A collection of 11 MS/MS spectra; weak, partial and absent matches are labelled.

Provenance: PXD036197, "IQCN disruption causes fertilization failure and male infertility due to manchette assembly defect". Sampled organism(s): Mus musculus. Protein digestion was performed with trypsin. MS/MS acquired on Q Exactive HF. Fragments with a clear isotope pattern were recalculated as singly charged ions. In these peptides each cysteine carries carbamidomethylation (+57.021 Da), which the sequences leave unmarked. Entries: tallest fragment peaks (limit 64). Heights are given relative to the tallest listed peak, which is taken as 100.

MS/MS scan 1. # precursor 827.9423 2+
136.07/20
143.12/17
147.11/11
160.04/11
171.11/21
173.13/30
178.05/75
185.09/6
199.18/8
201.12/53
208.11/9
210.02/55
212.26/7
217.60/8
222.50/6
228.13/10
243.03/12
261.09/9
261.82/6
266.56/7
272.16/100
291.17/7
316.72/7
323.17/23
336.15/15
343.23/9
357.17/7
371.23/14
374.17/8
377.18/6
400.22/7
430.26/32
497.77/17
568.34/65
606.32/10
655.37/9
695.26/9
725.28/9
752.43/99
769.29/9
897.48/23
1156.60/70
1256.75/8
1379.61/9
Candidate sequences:
  SIAVQPSGYPPQPSVK [0.99]
Precursor mass error: -1.6 ppm
Backbone bonds with an ion: 8 of 15
Protein match: Acrosomal protein KIAA1210 (Kiaa1210, E9Q0C6)
Position in protein: 802-817
Taxon: Mus musculus
Observed mass: 1653.870 Da
Residues whose order the peaks leave open: S1-I2, P6-Y9, P11-Q12, P13-V15
Interpreted peaks: 136.07 [imm Y], 143.12 [internal AV-CO], 147.11 [y1], 171.11 [internal AV], 173.13 [a2], 185.09 [internal PS], 201.12 [b2], 228.13 [internal VQ], 272.16 [b3], 323.17 [internal PPQ], 343.23 [a4], 371.23 [b4], 430.26 [y4], 655.37 [y6], 752.43 [y7], 897.48 [y8-H2O], 1156.60 [y11]

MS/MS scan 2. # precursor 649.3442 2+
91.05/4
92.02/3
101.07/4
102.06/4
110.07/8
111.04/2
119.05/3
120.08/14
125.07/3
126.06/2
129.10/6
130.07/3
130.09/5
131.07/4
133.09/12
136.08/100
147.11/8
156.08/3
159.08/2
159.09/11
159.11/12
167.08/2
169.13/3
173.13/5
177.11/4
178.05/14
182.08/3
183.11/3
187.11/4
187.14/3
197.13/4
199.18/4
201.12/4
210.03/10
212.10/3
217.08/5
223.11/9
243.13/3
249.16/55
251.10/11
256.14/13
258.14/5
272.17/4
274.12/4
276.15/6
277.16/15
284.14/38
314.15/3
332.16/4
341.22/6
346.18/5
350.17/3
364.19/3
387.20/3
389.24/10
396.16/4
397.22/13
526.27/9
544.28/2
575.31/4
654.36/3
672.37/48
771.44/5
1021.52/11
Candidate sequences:
  IYSYVPWIEK [0.99]
Precursor mass error: -1.2 ppm
Backbone bonds with an ion: 8 of 9
Protein match: Probable inactive serine protease 37 (Prss37, Q9DAA4)
Position in protein: 221-230
Taxon: Mus musculus
Observed mass: 1296.674 Da
Residues whose order the peaks leave open: I1-Y2
Interpreted peaks: 102.06 [imm E], 129.10 [y1-H2O], 130.09 [y1-NH3], 136.08 [imm Y], 147.11 [y1], 159.09 [imm W], 169.13 [internal VP-CO], 197.13 [internal VP], 223.11 [internal YS-CO], 243.13 [internal IE], 249.16 [a2], 251.10 [internal YS], 256.14 [internal PW-CO], 258.14 [y2-H2O], 276.15 [y2], 277.16 [b2], 284.14 [internal PW], 332.16 [internal SYV-H2O], 346.18 [b3-H2O], 350.17 [internal SYV], 364.19 [b3], 389.24 [y3], 397.22 [internal PWI], 526.27 [internal PWIE], 575.31 [y4], 654.36 [y5-H2O], 672.37 [y5], 771.44 [y6], 1021.52 [y8]

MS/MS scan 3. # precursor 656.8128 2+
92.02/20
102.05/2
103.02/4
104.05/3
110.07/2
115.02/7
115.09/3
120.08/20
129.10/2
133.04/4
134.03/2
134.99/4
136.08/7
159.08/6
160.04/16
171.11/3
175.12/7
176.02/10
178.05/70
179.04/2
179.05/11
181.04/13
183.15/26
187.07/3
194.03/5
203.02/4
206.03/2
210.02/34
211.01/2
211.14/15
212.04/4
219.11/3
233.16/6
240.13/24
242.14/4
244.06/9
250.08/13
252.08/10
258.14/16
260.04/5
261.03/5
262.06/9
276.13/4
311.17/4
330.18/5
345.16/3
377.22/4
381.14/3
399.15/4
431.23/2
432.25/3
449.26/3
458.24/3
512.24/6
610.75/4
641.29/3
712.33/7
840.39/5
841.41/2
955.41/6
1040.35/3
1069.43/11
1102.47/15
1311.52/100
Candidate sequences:
  PLFDQAESSYR [0.95]
Precursor mass error: +1.2 ppm
Backbone bonds with an ion: 7 of 10
Observed mass: 1311.611 Da
Residues whose order the peaks leave open: P1-L2, S8-Y10
Interpreted peaks: 102.05 [imm E], 120.08 [imm F], 136.08 [imm Y], 175.12 [y1], 183.15 [a2], 211.14 [b2], 512.24 [y4], 641.29 [y5], 712.33 [y6], 840.39 [y7], 955.41 [y8], 1102.47 [y9]

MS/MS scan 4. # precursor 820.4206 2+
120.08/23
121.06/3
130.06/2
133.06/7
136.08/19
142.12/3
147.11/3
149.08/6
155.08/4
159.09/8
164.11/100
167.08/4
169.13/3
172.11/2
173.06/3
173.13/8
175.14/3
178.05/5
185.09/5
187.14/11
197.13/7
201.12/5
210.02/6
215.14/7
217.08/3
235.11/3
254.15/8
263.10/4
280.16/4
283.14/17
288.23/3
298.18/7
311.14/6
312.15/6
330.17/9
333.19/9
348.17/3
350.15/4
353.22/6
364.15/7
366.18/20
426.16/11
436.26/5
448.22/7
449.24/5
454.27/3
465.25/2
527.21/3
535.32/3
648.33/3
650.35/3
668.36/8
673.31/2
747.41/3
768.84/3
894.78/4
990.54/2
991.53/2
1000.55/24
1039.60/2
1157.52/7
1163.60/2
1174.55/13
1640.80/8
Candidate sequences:
  ITDFYPGVVTVDWK [0.99]
Precursor mass error: -1.7 ppm
Backbone bonds with an ion: 9 of 13
Observed mass: 1638.827 Da
Residues whose order the peaks leave open: I1-T2, P6-V8, T10-V11
Interpreted peaks: 120.08 [imm F], 136.08 [imm Y], 147.11 [y1], 159.09 [imm W], 187.14 [a2], 197.13 [b2-H2O], 215.14 [b2], 254.15 [internal PGV], 312.15 [b3-H2O], 330.17 [b3], 333.19 [y2], 353.22 [internal PGVV], 364.15 [internal TDF], 426.16 [internal DFY], 448.22 [y3], 454.27 [internal PGVVT], 527.21 [internal TDFY], 648.33 [y5], 747.41 [y6], 1000.55 [y9], 1163.60 [y10]

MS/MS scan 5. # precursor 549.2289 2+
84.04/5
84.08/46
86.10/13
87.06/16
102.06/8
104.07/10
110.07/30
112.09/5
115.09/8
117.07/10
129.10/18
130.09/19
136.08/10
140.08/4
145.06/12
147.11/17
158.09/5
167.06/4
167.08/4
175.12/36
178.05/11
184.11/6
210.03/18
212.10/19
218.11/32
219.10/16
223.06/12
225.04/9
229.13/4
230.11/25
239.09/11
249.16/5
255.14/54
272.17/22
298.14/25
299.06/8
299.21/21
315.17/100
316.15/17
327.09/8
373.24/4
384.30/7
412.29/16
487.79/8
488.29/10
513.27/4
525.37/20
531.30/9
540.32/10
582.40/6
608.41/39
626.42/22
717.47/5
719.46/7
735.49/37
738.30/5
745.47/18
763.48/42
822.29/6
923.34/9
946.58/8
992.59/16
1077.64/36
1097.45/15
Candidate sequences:
  SGNTYYNEK and a sodium ion in place of a proton (+21.982 Da), position not fixed by the fragments [0.40]
  another sequence or form [0.60]
Observed mass: 1096.443 Da
Interpreted peaks: 84.08 [imm K-NH3], 87.06 [imm N], 117.07 [a2], 129.10 [y1-H2O], 130.09 [y1-NH3], 136.08 [imm Y], 145.06 [b2], 147.11 [y1], 298.14 [y2], 738.30 [y5], 1097.45 [p]

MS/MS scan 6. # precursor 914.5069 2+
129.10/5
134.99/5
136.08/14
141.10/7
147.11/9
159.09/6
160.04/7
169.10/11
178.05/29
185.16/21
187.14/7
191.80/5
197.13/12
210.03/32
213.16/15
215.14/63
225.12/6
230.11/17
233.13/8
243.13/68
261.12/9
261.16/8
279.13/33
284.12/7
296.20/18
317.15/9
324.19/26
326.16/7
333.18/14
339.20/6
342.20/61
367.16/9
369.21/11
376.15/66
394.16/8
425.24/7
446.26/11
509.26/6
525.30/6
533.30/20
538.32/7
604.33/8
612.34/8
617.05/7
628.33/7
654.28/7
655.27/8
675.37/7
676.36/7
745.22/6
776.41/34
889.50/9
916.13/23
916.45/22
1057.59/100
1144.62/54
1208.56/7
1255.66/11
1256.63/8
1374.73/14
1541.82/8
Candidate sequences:
  EIVLTQSPAITAASLGQ[+0.9840]K [0.98]
Precursor mass error: +0.2 ppm
Backbone bonds with an ion: 12 of 17
Observed mass: 1826.999 Da
Residues whose order the peaks leave open: E1-I2, L4-Q6, P8-A9, G16-Q17
Interpreted peaks: 129.10 [y1-H2O], 141.10 [internal PA-CO], 147.11 [y1], 169.10 [internal PA], 185.16 [internal IV-CO], 213.16 [internal IV], 215.14 [a2], 225.12 [b2-H2O], 230.11 [internal TQ], 243.13 [b2], 324.19 [b3-H2O], 333.18 [y3], 342.20 [b3], 369.21 [internal SPAI], 446.26 [y4], 525.30 [internal PAITAA], 533.30 [y5], 538.32 [b5-H2O], 604.33 [y6], 628.33 [y13-NH3++], 675.37 [y7], 776.41 [y8], 889.50 [y9], 1057.59 [y11], 1144.62 [y12], 1255.66 [y13-NH3]

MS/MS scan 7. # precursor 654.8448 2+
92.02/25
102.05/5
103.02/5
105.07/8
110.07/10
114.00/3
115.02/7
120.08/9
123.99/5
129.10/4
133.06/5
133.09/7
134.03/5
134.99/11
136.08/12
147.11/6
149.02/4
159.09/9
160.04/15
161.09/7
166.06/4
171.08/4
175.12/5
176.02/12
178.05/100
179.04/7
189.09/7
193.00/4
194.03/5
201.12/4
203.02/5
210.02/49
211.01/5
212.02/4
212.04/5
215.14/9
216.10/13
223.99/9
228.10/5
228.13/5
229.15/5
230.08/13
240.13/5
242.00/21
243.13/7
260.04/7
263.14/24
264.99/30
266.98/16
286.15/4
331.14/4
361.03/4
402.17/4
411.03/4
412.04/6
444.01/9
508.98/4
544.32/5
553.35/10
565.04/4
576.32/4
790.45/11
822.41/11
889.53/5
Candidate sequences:
  TSGSSVTLGCLVK [0.85]
  another sequence or form [0.15]
Precursor mass error: -0.3 ppm
Backbone bonds with an ion: 5 of 12
Observed mass: 1307.675 Da
Residues whose order the peaks leave open: T1-S2, G3-S5, T7-L8, G9-V12
Interpreted peaks: 129.10 [y1-H2O], 147.11 [y1], 161.09 [a2], 171.08 [b2-H2O], 189.09 [b2], 228.10 [b3-H2O], 229.15 [y2-NH3], 576.32 [y5], 790.45 [y7], 889.53 [y8]

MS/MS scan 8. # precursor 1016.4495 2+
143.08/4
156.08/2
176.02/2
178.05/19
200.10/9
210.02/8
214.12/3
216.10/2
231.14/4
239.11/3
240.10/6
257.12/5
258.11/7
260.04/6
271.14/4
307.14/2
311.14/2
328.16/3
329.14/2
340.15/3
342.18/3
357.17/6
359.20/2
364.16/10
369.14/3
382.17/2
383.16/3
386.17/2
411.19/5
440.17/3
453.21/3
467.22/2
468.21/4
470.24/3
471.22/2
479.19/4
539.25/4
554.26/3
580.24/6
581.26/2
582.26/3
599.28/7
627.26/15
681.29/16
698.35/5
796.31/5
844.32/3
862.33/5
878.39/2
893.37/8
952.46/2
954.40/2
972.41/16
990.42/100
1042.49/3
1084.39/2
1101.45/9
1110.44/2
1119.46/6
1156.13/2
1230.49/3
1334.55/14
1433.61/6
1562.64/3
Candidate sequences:
  AAAQQEVSQEPPDTTDGCK [0.99]
Precursor mass error: -0.3 ppm
Backbone bonds with an ion: 15 of 18
Protein match: Capping protein-inhibiting regulator of actin dynamics (Cracd, Q5PR69)
Position in protein: 834-852
Taxon: Mus musculus
Observed mass: 2030.884 Da
Residues whose order the peaks leave open: S8-Q9, C18-K19
Interpreted peaks: 143.08 [b2], 200.10 [internal AQ], 214.12 [b3], 216.10 [internal SQ], 240.10 [internal QE-H2O], 257.12 [internal QQ], 258.11 [internal QE], 271.14 [internal AAQ], 307.14 [y2], 342.18 [b4], 357.17 [internal QEV], 364.16 [y3], 386.17 [internal QQE], 453.21 [b5-NH3], 470.24 [b5], 479.19 [y4], 580.24 [y5], 581.26 [b6-H2O], 582.26 [b6-NH3], 599.28 [b6], 681.29 [y6], 698.35 [b7], 796.31 [y7], 893.37 [y8], 972.41 [y9-H2O], 990.42 [y9], 1042.49 [b10], 1101.45 [y10-H2O], 1119.46 [y10], 1230.49 [y11-NH3], 1334.55 [y12], 1433.61 [y13], 1562.64 [y14]

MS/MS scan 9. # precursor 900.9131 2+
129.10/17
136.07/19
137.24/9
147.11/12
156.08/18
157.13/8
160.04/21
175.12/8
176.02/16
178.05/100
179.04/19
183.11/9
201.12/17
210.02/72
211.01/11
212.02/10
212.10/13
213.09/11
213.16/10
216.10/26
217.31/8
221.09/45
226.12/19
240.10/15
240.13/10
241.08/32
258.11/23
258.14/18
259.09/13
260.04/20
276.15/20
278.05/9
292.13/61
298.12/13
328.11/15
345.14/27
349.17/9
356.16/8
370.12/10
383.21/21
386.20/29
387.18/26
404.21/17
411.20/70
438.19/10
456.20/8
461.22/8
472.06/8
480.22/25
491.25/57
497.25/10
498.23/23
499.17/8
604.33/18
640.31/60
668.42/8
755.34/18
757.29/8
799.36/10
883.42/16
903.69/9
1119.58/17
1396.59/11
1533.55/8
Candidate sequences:
  YGAIPQTWEDPGHSDK [0.85]
  another sequence or form [0.15]
Precursor mass error: +0.1 ppm
Backbone bonds with an ion: 7 of 15
Protein match: Inorganic pyrophosphatase (Ppa1, Q9D819)
Position in protein: 94-109
Taxon: Mus musculus
Observed mass: 1799.812 Da
Residues whose order the peaks leave open: Y1-G2, P5-E9, P11-H13, S14-D15
Interpreted peaks: 129.10 [y1-H2O], 136.07 [imm Y], 147.11 [y1], 221.09 [b2], 292.13 [b3], 349.17 [y3], 640.31 [y6], 755.34 [y7], 1396.59 [y12]

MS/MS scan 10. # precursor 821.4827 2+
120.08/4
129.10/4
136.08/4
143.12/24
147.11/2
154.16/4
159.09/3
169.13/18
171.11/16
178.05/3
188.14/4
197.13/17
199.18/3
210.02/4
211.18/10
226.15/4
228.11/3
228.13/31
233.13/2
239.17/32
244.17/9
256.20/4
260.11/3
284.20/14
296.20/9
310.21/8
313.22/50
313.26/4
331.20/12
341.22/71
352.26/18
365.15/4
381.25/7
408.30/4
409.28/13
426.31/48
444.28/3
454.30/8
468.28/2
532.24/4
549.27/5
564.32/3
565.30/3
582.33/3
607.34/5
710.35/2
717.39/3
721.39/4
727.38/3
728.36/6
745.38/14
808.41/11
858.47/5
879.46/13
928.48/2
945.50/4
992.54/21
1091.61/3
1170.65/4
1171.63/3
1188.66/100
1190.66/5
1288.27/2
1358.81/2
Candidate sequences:
  LGIGIPVLASNYISPK [0.99]
Precursor mass error: +0.4 ppm
Backbone bonds with an ion: 14 of 15
Observed mass: 1640.951 Da
Residues whose order the peaks leave open: L1-G2
Interpreted peaks: 129.10 [y1-H2O], 136.08 [imm Y], 143.12 [a2], 147.11 [y1], 169.13 [internal PV-CO], 171.11 [b2], 197.13 [internal PV], 226.15 [y2-H2O], 228.13 [internal GIG], 244.17 [y2], 256.20 [a3], 284.20 [b3], 310.21 [internal IPV], 313.22 [a4], 331.20 [y3], 341.22 [b4], 365.15 [internal SNY], 381.25 [internal IGIP], 426.31 [a5], 444.28 [y4], 454.30 [b5], 468.28 [internal PVLAS], 582.33 [internal PVLASN], 607.34 [y5], 721.39 [y6], 808.41 [y7], 879.46 [y8], 992.54 [y9], 1091.61 [y10], 1170.65 [y11-H2O], 1171.63 [y11-NH3], 1188.66 [y11]

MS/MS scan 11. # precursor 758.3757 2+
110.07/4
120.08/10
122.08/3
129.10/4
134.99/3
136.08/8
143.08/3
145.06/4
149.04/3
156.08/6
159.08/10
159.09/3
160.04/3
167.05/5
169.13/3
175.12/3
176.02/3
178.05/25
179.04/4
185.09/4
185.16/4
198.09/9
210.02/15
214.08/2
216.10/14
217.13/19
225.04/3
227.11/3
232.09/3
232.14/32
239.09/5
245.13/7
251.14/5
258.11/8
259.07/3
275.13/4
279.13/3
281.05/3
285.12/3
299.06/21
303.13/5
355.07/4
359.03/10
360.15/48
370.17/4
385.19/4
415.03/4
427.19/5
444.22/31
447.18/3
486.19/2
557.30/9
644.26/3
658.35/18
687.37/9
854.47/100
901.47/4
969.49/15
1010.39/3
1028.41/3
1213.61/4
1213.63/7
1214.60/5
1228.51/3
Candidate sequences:
  ASGSPFDPVTLPDGR [0.99]
Precursor mass error: +0.2 ppm
Backbone bonds with an ion: 10 of 14
Protein match: NADP-dependent malic enzyme (Me1, P06801)
Position in protein: 431-445
Taxon: Mus musculus
Observed mass: 1514.737 Da
Residues whose order the peaks leave open: A1-S2, P5-F6, P8-V9, P12-D13
Interpreted peaks: 120.08 [imm F], 145.06 [internal SG], 159.08 [b2], 175.12 [y1], 185.09 [internal SP], 198.09 [b3-H2O], 214.08 [internal SGS-H2O], 216.10 [b3], 217.13 [internal PF-CO], 232.09 [internal SGS], 232.14 [y2], 245.13 [internal PF], 275.13 [a4], 285.12 [b4-H2O], 303.13 [b4], 360.15 [internal PFD], 427.19 [y4-NH3], 444.22 [y4], 447.18 [internal SPFD], 557.30 [y5], 644.26 [b7-H2O], 658.35 [y6], 854.47 [y8], 969.49 [y9], 1213.61 [y11]